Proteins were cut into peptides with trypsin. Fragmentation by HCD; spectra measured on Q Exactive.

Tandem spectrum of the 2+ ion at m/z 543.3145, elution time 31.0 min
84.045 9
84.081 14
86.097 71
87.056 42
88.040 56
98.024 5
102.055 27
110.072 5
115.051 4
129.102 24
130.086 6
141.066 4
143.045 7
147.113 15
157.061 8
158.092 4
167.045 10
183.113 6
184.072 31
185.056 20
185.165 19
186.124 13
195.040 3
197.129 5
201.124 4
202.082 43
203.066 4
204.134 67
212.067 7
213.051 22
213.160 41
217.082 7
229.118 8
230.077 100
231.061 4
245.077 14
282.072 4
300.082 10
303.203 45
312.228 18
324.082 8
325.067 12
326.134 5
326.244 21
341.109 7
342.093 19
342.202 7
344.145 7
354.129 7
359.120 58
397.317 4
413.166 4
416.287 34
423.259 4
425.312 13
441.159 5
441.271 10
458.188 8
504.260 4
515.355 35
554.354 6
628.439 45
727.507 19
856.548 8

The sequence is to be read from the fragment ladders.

Precursor (2+) at m/z 543.3145: neutral mass 1084.614 Da.

The y ions, taken from the C-terminus, build up from water plus a proton (19.018):
y1 147.113: +128.095 = K
y2 204.134: +57.021 = G
y3 303.203: +99.069 = V
y4 416.287: +113.084 = L/I
y5 515.355: +99.068 = V
y6 628.439: +113.084 = L/I
y7 727.507: +99.068 = V
y8 856.548: +129.041 = E
Remainder from the last y ion to MH+: 229.07 = a gap, perhaps D + N

b ions: N-terminus first, starting mass one proton (1.007):
b2 230.077: +229.070 = a gap, perhaps D + N
b3 359.120: +129.043 = E
b4 458.188: +99.068 = V

These steps get as far as {229.070}EVLVLVGK, leaving the gaps open. Read L as L or I.

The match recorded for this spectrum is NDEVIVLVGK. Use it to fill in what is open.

ND weighs 229.070, for the gap of 229.070.
Peptide mass: 1084.613 Da (calculated).

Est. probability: 99%
Peak assignments: 230.077 b2 | 86.097 imm. L/I | 204.134 y2 | 359.120 b3 | 88.040 imm. D | 303.203 y3 | 628.439 y6 | 202.082 a2 | 87.056 a1 | 213.160 int. VI | 515.355 y5 | 416.287 y4 | 102.055 imm. E | 129.102 y1-H2O | 213.051 b2-NH3 | 326.244 int. IVL | 727.507 y7 | 185.165 int. VI-CO | 342.093 b3-NH3 | 312.228 int. VIV | 147.113 y1 | 245.077 int. DE | 84.081 imm. K-NH3 | 425.312 int. VIVL | 186.124 y2-H2O | 441.271 int. EVIV | 84.045 imm. E-H2O | 458.188 b4 | 856.548 y8 | 229.118 int. EV | 342.202 int. EVI | 344.145 int. DEV | 341.109 b3-H2O | 217.082 int. DE-CO | 212.067 b2-H2O | 130.086 y1-NH3 | 441.159 b4-NH3 | 326.134 int. DEV-H2O | 201.124 int. EV-CO